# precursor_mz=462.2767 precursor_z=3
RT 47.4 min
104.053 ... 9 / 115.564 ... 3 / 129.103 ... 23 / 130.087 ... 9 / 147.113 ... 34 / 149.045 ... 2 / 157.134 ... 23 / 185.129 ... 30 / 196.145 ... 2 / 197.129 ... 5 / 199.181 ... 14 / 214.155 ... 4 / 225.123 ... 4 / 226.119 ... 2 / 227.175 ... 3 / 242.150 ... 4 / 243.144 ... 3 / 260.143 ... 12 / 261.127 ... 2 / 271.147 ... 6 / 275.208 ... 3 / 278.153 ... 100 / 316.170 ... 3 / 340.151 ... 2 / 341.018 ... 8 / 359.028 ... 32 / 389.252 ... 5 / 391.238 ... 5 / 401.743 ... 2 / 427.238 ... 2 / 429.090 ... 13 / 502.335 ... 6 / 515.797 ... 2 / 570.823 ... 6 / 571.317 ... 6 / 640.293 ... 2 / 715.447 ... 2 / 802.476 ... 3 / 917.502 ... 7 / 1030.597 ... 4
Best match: IIQLDSNVINKK
Assignment confidence: 0.99
Chemical formula: C61H109N17O19; Monoisotopic mass: 1383.8086 Da; Protein's organism: Clostridioides difficile; Residues whose order the peaks leave open: N7-V8
Fragment ions: y1 at 147.11 | y2 at 275.21 | y3 at 389.25 | y4 at 502.34 | y6 at 715.45 | y7 at 802.48 | y7^2+ at 401.74 | y8 at 917.50 | y9 at 1030.60 | y9^2+ at 515.80 | b2 at 227.18 | y1-H2O at 129.10 | y1-NH3 at 130.09 | y10-H2O^2+ at 570.82 | y10-NH3^2+ at 571.32 | a2 at 199.18

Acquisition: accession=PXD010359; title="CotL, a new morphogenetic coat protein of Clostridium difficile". The sample was taken from Clostridioides difficile 630. Sample conditions: strain: 630; material: spores; extract: total spore proteins, urea 8 M. The digestion used trypsin. The fragmentation method was HCD, and the measurements were made on Q Exactive HF.